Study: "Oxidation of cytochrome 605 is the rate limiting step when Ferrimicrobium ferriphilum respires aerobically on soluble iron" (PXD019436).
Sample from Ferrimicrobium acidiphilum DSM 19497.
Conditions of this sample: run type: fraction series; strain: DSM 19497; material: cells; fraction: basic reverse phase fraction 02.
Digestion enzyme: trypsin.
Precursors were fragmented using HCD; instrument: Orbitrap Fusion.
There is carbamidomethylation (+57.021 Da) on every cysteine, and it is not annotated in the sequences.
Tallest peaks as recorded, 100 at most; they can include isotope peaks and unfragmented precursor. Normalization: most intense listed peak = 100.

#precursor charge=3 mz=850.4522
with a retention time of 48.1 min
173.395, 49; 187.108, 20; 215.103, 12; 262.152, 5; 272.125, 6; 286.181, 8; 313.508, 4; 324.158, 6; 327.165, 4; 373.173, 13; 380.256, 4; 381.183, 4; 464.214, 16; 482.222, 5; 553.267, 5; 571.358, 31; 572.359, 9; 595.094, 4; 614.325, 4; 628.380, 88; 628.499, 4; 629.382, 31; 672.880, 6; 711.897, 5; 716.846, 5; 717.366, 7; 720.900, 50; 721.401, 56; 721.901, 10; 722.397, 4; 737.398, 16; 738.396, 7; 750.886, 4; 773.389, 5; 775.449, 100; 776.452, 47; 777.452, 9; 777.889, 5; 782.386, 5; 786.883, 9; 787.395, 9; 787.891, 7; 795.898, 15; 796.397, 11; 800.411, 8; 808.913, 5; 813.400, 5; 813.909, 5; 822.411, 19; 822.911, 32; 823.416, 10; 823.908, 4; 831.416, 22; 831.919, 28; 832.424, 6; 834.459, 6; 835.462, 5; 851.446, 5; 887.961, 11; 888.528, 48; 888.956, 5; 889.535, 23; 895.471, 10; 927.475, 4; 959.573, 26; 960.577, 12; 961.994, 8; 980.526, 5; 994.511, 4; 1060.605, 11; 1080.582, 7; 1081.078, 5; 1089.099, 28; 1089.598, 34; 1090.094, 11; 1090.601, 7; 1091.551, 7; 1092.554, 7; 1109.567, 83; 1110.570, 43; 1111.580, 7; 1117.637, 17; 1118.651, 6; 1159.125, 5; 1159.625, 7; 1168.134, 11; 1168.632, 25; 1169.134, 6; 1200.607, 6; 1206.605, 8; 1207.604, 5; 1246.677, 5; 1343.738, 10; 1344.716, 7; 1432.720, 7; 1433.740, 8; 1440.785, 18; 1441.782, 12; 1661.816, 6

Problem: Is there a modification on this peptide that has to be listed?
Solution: No, nothing to report.

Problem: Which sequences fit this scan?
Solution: DVGTPILHFEPPEGTALFGPVISR, probability 0.99

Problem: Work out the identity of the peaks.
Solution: 187.108 a2; 215.103 b2; 262.152 y2; 272.125 b3; 286.181 y5^2; 324.158 int(EPP); 373.173 b4; 482.222 int(PPEGT); 553.267 int(PPEGTA); 571.358 y5; 572.359 y5 13C; 628.380 y6; 629.382 y6 13C; 711.897 y14-H2O^2; 720.900 y14^2; 721.401 y14^2 13C; 721.901 y14^2 13C2; 722.397 y14^2 13C3; 737.398 int(PILHFE); 738.396 int(PILHFE) 13C; 775.449 y7; 776.452 y7 13C; 777.452 y7 13C2; 786.883 b15-H2O^2; 795.898 b15^2; 796.397 b15^2 13C; 822.411 b16-H2O^2; 822.911 b16-H2O^2 13C; 823.416 b16-H2O^2 13C2; 831.416 b16^2; 831.919 b16^2 13C; 832.424 b16^2 13C2; 887.961 b17^2; 888.528 y8; 889.535 y8 13C; 927.475 y17^2; 959.573 y9; 960.577 y9 13C; 980.526 b9; 1060.605 y10; 1080.582 y20-NH3^2; 1081.078 y20-NH3^2 13C; 1089.099 y20^2; 1089.598 y20^2 13C; 1090.094 y20^2 13C2; 1090.601 y20^2 13C3; 1091.551 b10-H2O; 1092.554 b10-H2O 13C; 1109.567 b10; 1110.570 b10 13C; 1111.580 b10 13C2; 1117.637 y11; 1159.125 y22-H2O^2; 1159.625 y22-H2O^2 13C; 1168.134 y22^2; 1168.632 y22^2 13C; 1169.134 y22^2 13C2; 1206.605 b11; 1207.604 b11 13C; 1246.677 y12; 1343.738 y13; 1432.720 b13; 1440.785 y14; 1441.782 y14 13C; 1661.816 b16

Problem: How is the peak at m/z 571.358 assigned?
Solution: That's y5 at m/z 571.358, in other words the last 5 residues (PVISR), charge 1+.

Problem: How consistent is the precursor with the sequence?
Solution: Theory gives m/z 850.4515; the error is then +0.9 ppm.

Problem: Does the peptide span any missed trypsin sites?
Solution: Zero.

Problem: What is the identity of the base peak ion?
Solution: Peak at m/z 775.449, assigned y7: the last 7 residues (FGPVISR), charge 1+.